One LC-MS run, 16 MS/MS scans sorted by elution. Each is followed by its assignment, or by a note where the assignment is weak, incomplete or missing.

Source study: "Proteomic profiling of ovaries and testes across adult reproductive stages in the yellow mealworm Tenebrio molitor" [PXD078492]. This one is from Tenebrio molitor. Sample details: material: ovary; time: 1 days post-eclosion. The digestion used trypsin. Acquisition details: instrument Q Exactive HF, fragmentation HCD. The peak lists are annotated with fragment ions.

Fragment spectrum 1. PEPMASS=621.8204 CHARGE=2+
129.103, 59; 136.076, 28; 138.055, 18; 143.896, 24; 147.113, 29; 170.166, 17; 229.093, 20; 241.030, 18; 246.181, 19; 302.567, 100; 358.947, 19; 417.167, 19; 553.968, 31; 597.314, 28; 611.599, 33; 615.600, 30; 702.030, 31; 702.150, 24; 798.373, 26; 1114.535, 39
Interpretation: no peptide assigned

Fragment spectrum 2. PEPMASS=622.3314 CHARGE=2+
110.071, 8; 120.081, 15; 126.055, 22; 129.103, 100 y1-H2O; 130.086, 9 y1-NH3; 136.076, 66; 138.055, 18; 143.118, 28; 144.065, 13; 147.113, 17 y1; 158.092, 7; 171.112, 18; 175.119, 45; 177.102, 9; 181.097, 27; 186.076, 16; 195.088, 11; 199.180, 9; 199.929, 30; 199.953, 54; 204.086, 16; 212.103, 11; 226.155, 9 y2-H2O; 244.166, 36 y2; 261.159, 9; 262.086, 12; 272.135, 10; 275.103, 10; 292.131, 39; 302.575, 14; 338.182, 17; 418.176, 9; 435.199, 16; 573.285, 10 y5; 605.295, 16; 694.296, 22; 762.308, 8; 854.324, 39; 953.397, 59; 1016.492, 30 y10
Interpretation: KVASAVDEAEPK, 85%
Elemental formula: C53H90N14O20

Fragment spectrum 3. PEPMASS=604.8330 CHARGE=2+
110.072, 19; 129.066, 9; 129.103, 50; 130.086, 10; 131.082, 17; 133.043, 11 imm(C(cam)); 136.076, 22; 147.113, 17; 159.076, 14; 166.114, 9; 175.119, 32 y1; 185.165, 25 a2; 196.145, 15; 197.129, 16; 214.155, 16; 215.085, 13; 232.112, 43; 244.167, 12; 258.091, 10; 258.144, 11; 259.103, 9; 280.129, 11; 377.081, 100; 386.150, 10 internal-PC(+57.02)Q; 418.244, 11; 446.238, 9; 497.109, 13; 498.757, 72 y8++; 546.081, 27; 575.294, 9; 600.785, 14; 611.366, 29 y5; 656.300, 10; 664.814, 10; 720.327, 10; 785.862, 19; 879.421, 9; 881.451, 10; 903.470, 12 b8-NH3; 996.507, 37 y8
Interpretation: IVPC(+57.02)QPKPNR, 50%

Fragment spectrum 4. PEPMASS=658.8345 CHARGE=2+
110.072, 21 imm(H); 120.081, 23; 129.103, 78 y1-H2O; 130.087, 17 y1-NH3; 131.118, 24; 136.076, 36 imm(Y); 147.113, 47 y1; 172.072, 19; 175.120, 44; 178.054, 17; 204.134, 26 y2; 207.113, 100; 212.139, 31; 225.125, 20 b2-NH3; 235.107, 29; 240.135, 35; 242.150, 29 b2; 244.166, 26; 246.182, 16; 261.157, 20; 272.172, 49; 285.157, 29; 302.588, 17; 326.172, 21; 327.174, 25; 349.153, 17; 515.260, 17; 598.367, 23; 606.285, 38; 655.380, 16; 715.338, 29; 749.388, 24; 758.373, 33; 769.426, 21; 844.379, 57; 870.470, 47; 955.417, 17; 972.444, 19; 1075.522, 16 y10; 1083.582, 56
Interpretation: IQGHSLDQAYGK, 60%

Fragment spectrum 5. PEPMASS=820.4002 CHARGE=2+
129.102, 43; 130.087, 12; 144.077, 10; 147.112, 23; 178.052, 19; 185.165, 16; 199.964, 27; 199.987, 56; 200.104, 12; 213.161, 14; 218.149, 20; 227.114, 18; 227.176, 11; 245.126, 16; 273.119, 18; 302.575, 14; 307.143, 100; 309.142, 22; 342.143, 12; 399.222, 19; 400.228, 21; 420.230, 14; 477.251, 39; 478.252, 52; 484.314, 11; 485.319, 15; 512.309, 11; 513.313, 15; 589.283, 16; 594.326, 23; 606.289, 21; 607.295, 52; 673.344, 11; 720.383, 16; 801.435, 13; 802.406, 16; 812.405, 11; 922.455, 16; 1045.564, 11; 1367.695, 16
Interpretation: unassigned

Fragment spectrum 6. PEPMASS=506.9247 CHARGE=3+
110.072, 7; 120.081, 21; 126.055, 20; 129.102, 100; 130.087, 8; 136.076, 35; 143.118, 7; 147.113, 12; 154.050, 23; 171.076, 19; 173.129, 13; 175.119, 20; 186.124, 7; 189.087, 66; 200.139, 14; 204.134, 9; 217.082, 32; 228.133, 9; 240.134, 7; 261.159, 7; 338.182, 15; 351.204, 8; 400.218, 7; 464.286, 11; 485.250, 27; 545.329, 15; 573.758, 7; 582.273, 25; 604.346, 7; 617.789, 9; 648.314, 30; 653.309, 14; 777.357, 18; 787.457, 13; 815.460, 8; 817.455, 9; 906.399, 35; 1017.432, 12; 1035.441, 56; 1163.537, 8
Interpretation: unassigned
A peptide near this m/z would explain some peaks: SEAAKEEEYFYR [z=3] - y1 = 175.119; b2 = 217.082; y2 = 338.182; y3 = 485.250; y4 = 648.314; y5 = 777.357; y6 = 906.399; y7 = 1035.441; y8 = 1163.537

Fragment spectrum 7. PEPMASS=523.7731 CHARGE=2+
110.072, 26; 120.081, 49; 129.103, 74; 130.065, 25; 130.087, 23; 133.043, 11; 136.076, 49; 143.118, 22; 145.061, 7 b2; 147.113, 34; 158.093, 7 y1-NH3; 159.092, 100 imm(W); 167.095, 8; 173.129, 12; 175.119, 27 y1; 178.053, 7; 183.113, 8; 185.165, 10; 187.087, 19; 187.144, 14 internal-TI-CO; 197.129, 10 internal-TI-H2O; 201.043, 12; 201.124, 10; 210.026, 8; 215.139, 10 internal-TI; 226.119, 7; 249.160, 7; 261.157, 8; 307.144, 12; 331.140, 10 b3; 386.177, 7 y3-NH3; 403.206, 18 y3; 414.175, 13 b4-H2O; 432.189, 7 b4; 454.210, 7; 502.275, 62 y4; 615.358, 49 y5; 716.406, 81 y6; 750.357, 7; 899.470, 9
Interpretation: SGWTIVNNR, 95%
Elemental formula: C45H71N15O14

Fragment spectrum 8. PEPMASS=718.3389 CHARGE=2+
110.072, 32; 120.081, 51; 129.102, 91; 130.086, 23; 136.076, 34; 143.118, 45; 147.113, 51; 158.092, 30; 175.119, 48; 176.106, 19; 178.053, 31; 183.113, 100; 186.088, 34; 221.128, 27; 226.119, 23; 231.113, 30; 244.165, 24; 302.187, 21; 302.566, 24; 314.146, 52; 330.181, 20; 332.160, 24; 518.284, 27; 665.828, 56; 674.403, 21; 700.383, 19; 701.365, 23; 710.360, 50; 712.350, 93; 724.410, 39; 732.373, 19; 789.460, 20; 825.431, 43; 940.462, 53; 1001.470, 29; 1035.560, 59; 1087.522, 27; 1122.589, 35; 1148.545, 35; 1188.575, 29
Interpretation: no confident match

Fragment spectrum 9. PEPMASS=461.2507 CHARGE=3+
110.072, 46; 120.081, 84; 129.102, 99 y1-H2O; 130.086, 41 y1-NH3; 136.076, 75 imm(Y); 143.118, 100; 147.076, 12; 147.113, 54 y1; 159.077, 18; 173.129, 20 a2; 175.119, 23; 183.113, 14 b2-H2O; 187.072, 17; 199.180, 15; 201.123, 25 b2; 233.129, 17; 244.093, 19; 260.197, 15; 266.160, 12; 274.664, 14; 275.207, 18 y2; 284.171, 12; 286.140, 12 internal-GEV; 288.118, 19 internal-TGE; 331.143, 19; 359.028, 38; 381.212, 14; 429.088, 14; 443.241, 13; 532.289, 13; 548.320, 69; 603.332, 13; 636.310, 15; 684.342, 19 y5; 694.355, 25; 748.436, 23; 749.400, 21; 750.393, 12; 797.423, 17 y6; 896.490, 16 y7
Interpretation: VTGEVVLYMDKK, 95%
Elemental formula: C62H104N14O19S

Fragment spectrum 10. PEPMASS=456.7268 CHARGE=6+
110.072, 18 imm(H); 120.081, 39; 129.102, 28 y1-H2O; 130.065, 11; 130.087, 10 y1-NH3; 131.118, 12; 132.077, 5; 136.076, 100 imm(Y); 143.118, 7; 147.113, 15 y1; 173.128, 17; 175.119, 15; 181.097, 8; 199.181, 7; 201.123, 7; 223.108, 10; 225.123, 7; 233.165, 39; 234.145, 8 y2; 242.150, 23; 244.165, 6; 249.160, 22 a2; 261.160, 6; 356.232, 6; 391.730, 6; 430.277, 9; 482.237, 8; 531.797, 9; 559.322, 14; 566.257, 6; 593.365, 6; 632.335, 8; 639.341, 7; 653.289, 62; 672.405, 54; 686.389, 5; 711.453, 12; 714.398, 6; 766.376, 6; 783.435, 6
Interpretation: YINQPSYYKDHVEISHNYHLSK, 60%

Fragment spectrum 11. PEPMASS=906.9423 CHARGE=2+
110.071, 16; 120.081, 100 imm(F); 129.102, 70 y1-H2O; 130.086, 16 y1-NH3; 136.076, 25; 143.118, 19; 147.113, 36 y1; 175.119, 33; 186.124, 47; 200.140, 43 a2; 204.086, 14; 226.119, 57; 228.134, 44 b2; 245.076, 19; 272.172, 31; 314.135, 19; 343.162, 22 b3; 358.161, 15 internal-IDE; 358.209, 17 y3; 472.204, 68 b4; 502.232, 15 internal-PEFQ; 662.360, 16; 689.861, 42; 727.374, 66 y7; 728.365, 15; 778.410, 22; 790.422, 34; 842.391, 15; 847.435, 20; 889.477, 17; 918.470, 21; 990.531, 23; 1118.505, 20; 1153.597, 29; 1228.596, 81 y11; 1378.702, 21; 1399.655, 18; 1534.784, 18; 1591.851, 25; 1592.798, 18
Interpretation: NIDEIPEFQPGNTPNK, 90%
Elemental formula: C79H121N21O28

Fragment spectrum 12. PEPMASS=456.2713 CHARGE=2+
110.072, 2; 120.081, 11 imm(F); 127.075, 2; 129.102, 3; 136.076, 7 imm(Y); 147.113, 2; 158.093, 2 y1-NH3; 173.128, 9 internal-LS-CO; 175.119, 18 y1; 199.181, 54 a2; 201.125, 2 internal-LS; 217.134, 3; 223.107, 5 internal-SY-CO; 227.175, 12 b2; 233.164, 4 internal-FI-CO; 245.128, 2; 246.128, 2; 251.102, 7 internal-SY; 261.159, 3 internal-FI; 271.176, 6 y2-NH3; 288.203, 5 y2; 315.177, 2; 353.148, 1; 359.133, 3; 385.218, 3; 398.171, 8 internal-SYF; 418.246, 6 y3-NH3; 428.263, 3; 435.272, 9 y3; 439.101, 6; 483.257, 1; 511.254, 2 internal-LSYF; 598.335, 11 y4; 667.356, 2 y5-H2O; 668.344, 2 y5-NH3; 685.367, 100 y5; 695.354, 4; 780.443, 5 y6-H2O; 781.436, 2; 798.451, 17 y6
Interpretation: LLSYFIR, 95%
Elemental formula: C45H70N10O10

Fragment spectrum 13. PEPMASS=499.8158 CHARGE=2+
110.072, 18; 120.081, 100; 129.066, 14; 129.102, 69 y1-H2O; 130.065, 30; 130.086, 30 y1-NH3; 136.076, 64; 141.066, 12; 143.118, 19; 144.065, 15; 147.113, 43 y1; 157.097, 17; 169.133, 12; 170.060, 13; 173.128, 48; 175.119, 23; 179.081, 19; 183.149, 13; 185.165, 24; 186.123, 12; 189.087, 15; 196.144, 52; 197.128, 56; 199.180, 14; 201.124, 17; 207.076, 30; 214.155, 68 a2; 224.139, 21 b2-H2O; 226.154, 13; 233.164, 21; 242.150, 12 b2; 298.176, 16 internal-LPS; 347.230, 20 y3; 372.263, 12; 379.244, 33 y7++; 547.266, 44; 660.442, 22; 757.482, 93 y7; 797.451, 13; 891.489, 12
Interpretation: QLPSLLSLK, 45%

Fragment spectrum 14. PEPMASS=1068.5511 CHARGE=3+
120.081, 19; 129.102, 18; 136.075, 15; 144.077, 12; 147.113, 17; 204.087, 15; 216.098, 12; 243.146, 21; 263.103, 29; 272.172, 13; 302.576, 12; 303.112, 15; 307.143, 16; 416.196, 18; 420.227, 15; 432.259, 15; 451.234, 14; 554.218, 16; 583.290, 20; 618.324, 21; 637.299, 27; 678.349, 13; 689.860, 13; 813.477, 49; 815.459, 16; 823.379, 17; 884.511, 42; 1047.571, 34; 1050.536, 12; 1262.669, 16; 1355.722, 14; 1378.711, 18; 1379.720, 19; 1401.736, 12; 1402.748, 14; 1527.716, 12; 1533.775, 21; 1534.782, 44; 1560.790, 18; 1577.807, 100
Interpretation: unknown

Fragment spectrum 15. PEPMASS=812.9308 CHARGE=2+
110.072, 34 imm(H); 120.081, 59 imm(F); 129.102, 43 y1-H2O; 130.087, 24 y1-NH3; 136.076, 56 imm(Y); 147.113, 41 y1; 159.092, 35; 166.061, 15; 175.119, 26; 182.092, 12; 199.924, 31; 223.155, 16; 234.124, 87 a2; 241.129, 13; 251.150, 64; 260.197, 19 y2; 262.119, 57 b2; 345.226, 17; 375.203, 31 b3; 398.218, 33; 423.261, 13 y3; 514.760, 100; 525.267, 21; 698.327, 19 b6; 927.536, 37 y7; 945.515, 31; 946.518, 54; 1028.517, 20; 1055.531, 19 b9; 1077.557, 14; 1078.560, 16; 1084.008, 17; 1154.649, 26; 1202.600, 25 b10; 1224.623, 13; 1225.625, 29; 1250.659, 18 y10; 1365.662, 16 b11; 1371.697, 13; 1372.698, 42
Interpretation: NFIADHPFIFYIK, 90%
Elemental formula: C82H113N17O18

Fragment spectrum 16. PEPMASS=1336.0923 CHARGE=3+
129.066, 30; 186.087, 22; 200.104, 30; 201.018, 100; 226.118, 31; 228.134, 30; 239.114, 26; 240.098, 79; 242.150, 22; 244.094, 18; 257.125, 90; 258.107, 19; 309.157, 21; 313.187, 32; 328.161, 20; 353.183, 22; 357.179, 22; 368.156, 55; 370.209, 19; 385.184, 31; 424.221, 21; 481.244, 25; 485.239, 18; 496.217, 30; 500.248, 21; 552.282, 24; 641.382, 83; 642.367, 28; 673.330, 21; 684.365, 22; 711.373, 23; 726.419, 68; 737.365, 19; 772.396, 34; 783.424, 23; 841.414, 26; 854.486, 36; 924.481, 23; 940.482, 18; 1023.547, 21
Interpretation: no confident match